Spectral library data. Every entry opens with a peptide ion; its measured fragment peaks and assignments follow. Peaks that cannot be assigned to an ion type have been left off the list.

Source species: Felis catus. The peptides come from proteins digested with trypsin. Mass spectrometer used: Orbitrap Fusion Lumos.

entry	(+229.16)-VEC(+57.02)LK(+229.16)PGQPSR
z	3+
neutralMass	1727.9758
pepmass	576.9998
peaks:
(768.929,6) [b10-H2O^2]
(760.422,7) [int EC(+57.02)LK(+229.16)]
(731.393,11) [b4]
(703.401,7) [a4]
(700.880,25) [y10^2]
(692.371,7) [y10-NH3^2]
(685.897,68) [b8^2]
(641.337,68) [y6]
(636.359,15) [y9^2]
(624.307,12) [y6-NH3]
(621.868,9) [b7^2]
(618.311,11) [b3]
(570.996,19) [parent-H2O^3]
(556.340,5) [y8^2]
(544.831,100) [b5^2]
(499.798,7) [y7^2]
(458.281,10) [b2]
(430.286,5) [a2]
(359.204,17) [y3]
(342.177,26) [y3-NH3]
(329.239,18) [b1]
(301.243,13) [a1]
(283.140,6) [int PGQ]
(230.170,82) [intact tag]
(175.119,29) [y1]
(133.043,5) [immonium C(cam)]
(112.087,7) [immonium R-NH3]
Estimated probability: 0.99

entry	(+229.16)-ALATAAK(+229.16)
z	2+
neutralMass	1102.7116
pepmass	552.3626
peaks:
(803.517,18) [y6]
(728.451,15) [b6]
(690.433,20) [y5]
(657.414,21) [b5]
(619.399,20) [y4]
(586.375,11) [b4]
(543.356,12) [parent-H2O^2]
(518.351,13) [y3]
(485.329,14) [b3]
(447.313,27) [y2]
(414.291,21) [b2]
(386.296,7) [a2]
(376.275,43) [y1]
(301.207,30) [b1]
(273.212,13) [a1]
(230.170,100) [intact tag]
Estimated probability: 0.99

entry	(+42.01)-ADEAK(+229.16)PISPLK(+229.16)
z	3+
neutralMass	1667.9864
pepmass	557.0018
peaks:
(883.582,67) [y6]
(786.524,9) [y5]
(786.419,55) [b5]
(758.424,19) [a5]
(673.445,60) [y4]
(655.432,5) [y4-H2O]
(620.924,10) [y7^2]
(586.413,65) [y3]
(489.360,23) [y2]
(429.302,34) [int AK(+229.16)]
(429.163,4) [b4]
(384.708,6) [b5-H2O^2]
(376.276,47) [y1]
(358.125,21) [b3]
(337.228,4) [y4^2]
(298.176,11) [int PIS]
(293.710,18) [y3^2]
(245.077,35) [int DE]
(230.170,100) [intact tag]
(229.082,18) [b2]
(217.082,10) [int DE-CO]
(211.144,12) [int PI]
(201.123,4) [int IS]
(185.092,4) [int SP]
(183.149,33) [int PI-CO]
(114.055,9) [b1]
(102.055,4) [immonium E]
Estimated probability: 0.99

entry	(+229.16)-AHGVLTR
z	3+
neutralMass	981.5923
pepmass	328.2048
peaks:
(594.357,2) [b4]
(545.339,28) [y5]
(495.287,33) [b3]
(488.318,11) [y4]
(467.293,5) [a3]
(438.266,14) [b2]
(410.271,11) [a2]
(389.250,51) [y3]
(372.224,8) [y3-NH3]
(371.238,3) [y3-H2O]
(341.704,3) [y6^2]
(301.207,70) [b1]
(276.167,19) [y2]
(273.212,43) [a1]
(270.181,3) [int GVL]
(259.140,24) [y2-NH3]
(248.147,13) [b3^2]
(230.170,63) [intact tag]
(219.637,88) [b2^2]
(215.139,7) [int LT]
(197.128,5) [int LT-H2O]
(195.088,2) [int HG]
(187.144,5) [int LT-CO]
(175.119,42) [y1]
(158.092,13) [y1-NH3]
(157.097,3) [int GV]
(112.087,4) [immonium R-NH3]
(110.071,100) [immonium H]
Estimated probability: 0.99

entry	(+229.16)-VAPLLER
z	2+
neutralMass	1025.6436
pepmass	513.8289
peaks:
(852.537,33) [b6]
(824.546,4) [a6]
(723.497,39) [b5]
(698.420,33) [y6]
(695.503,8) [a5]
(681.393,7) [y6-NH3]
(627.383,23) [y5]
(610.413,58) [b4]
(610.359,5) [y5-NH3]
(582.419,12) [a4]
(505.318,13) [parent-NH3^2]
(504.823,4) [parent-H2O^2]
(497.328,4) [b3]
(400.276,37) [b2]
(400.220,5) [y3-NH3]
(372.283,3) [a2]
(329.239,30) [b1]
(324.227,4) [int PLL]
(301.244,18) [a1]
(287.136,9) [y2-NH3]
(230.170,100) [intact tag]
(175.119,72) [y1]
(158.092,13) [y1-NH3]
(112.087,4) [immonium R-NH3]
(102.055,3) [immonium E]
Estimated probability: 0.98